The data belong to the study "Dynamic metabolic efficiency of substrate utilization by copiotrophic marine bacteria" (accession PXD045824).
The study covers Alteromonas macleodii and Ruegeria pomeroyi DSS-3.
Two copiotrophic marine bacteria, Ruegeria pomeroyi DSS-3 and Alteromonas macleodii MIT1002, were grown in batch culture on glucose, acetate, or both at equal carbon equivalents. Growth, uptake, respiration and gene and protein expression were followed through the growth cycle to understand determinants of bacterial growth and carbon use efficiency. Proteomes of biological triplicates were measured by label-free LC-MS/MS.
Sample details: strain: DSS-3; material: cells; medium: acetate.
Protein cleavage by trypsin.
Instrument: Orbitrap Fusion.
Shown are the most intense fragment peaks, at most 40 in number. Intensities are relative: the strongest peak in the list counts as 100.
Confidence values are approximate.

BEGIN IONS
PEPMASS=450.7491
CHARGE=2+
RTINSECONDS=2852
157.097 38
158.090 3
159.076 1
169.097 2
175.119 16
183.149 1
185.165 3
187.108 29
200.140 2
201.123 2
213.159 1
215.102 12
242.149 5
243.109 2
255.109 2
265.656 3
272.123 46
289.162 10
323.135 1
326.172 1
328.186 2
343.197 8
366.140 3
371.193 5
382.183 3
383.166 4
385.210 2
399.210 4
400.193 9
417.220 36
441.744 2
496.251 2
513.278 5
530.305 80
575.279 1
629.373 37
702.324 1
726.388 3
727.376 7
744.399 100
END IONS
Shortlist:
#1 GVDVIQNR (near certain, 99%)
Monoisotopic mass: 899.4825 Da
Precursor mass error: +1.3 ppm
Bonds covered: 6 of 7
Source protein: CoA-binding domain protein (SPO1153, Q5LUA2)
Protein positions: 124-131
Order taken from the database: G1-V2
Explained peaks:
- y1, 175.12
- y2, 289.16
- y3, 417.22
- y4, 530.31
- y4²⁺, 265.66
- y5, 629.37
- y6, 744.40
- b2, 157.10
- b3, 272.12
- b4, 371.19
- y1-NH3, 158.09
- y3-H2O, 399.21
- y3-NH3, 400.19
- y4-NH3, 513.28
- y6-NH3, 727.38
- a4, 343.20
- precursor-H2O²⁺, 441.74
- int(VI-CO), 185.17
- int(VD-CO), 187.11
- int(VI), 213.16
- int(VD), 215.10
- int(IQ), 242.15
- int(QN), 243.11
- int(DVI), 328.19